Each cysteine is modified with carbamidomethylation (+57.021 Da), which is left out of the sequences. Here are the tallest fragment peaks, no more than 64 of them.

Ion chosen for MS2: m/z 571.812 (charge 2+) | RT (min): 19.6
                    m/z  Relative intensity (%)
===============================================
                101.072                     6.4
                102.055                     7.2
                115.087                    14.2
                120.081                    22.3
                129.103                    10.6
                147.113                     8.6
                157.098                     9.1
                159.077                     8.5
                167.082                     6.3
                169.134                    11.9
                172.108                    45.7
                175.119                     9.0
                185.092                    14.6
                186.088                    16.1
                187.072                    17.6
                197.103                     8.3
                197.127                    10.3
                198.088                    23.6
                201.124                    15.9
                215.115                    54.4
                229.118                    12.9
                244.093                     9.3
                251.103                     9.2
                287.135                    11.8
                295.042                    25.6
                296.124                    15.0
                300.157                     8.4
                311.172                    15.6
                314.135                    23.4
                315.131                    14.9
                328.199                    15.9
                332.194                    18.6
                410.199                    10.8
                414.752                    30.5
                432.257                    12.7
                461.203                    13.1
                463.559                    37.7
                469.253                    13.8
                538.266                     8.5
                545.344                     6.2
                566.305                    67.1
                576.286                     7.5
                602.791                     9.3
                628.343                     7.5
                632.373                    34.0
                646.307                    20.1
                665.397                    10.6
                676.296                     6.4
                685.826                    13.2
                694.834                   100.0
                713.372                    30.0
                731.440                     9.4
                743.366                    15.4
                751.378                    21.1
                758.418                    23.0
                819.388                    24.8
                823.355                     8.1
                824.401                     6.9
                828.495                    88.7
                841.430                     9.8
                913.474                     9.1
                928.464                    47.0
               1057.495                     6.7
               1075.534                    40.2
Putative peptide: AGGEPVSLGSLR
Reliability: 99%
Close rivals: none
Modifications: none
Theoretical neutral mass: 1141.6091 Da
Share of listed intensity explained: 20%
Bond coverage: 7 of 11
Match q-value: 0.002
Protein's organism: Homo sapiens
Precursor neutral mass: 1141.609 Da
Termini: one end was not made by the enzyme
Explained peaks:
175.119  y1 +R
432.257  y4 +GSL
545.344  y5 +L
632.373  y6 +S
731.440  y7 +V
828.495  y8 +P
414.752  y8²⁺
186.088  b3 +AGG
315.131  b4 +E
101.072  a2
287.135  a4
102.055  E immonium

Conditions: Sample source (organism): Homo sapiens. Recorded for this sample: material: sperm; extract: acid-extracted protamines, gel bands of protamine 1 and 2. The protease here was trypsin. Measured on Orbitrap Fusion Lumos.